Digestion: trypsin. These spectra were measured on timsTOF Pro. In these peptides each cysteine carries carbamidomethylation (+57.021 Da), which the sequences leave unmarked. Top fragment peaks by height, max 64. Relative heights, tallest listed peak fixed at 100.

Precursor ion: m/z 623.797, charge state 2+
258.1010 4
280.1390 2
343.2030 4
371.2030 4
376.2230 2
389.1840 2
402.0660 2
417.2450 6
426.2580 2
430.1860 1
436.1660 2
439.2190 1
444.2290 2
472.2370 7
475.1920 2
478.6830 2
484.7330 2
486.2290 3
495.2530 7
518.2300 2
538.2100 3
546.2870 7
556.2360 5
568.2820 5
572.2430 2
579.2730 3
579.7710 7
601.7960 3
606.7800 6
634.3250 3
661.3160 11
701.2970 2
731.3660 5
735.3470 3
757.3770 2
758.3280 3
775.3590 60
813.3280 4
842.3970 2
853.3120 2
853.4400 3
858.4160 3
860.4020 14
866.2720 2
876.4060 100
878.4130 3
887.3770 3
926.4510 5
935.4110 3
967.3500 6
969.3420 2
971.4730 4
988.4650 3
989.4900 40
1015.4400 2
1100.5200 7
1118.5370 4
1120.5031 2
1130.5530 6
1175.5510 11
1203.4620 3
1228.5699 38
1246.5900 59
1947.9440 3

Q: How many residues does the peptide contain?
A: 11 residues in total.

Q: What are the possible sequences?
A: AGELTNDEIER
Match probability: 0.99

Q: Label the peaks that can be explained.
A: y3 = 417.2450, y4 = 546.2870, y5 = 661.3160, y6 = 775.3590, y7 = 876.4060, y8 = 989.4900, y8 2+ = 495.2530, y9 = 1118.5370, y10 = 1175.5510, b5 = 472.2370, y6-NH3 = 758.3280, y7-NH3 2+ = 430.1860, y8-H2O = 971.4730, y9-H2O = 1100.5200, y10-H2O 2+ = 579.2730, y10-NH3 2+ = 579.7710, b6-H2O = 568.2820, b8-NH3 = 813.3280, precursor = 1246.5900

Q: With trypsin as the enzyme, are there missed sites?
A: Count: 0.

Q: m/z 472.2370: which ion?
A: mz=472.2370; ion=b5; description=the first 5 residues (AGELT), charge 1+

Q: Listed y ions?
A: y3, y4, y5, y6, y7, y8, y9 and y10.

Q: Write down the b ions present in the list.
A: b5.